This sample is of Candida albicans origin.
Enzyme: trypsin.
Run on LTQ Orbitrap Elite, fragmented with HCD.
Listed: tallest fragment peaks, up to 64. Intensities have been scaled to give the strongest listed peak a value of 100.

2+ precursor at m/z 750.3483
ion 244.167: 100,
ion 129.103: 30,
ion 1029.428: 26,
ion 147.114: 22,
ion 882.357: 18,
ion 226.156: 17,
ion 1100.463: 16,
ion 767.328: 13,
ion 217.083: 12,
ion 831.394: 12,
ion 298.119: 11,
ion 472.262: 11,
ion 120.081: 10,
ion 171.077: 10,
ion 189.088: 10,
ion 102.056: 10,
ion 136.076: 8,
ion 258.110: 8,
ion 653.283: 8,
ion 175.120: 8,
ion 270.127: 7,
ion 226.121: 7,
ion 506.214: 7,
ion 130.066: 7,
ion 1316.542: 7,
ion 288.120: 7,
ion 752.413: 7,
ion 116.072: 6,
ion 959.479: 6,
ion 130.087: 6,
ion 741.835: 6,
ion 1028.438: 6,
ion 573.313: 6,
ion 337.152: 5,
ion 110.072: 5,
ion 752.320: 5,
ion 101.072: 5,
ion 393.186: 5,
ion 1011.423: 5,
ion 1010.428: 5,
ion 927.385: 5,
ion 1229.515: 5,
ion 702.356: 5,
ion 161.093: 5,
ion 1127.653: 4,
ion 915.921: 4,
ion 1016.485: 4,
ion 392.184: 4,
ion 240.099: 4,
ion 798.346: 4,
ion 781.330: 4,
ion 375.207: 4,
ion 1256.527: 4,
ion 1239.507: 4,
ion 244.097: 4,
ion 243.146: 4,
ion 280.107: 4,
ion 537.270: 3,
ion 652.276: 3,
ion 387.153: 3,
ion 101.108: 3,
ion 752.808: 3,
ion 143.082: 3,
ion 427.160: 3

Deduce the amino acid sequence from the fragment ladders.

Neutral mass 1498.682 Da (precursor m/z 750.3483, 2+).

y ions read from the C-terminal end; the starting point is water plus a proton (19.018):
y1 147.114: +128.096 = K
y2 244.167: +97.053 = P
y3 375.207: +131.040 = M
y4 472.262: +97.055 = P
y5 573.313: +101.051 = T
y6 702.356: +129.043 = E
y7 831.394: +129.038 = E
y8 959.479: +128.085 = K
MH+ - last y ion: 540.21 = an unassigned stretch

Series: b; read from: N-terminus; start: a proton (1.007):
b ion 298.119: +297.112 = an unassigned stretch
b ion 427.160: +129.041 = E
b ion 798.346: +371.186 = an unassigned stretch
b ion 927.385: +129.039 = E
b ion 1028.438: +101.053 = T
b ion 1256.527: +228.089 = perhaps M + P, or N + N (order unknown)
From the end of the b ladder to the whole peptide (MH+, less water): 225.15 = perhaps K + P (order unknown)

The complement of y 959.479 lies 114.06 from b 427.160: N

These steps get as far as (297.112 Da)ENKEETPMPK, leaving the gaps open.

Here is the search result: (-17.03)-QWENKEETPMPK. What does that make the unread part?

Gap 297.112 -> (-17.03)-QW (297.111)
The whole peptide comes to 1498.676 Da, against 1498.682 measured.

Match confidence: 99%
Fragment annotation: 101.072 [imm. Q] | 101.108 [imm. K] | 102.056 [imm. E] | 129.103 [y1-H2O] | 130.087 [y1-NH3] | 147.114 [y1] | 226.156 [y2-H2O] | 243.146 [int NK] | 244.167 [y2] | 270.127 [a2] | 280.107 [b2-H2O] | 298.119 [b2] | 375.207 [y3] | 427.160 [b3] | 472.262 [y4] | 506.214 [b8-NH3²⁺] | 537.270 [y9²⁺] | 573.313 [y5] | 652.276 [b5-NH3] | 702.356 [y6] | 741.835 [prec-NH3²⁺] | 798.346 [b6] | 831.394 [y7] | 927.385 [b7] | 959.479 [y8] | 1010.428 [b8-H2O] | 1011.423 [b8-NH3] | 1028.438 [b8] | 1239.507 [b10-NH3] | 1256.527 [b10]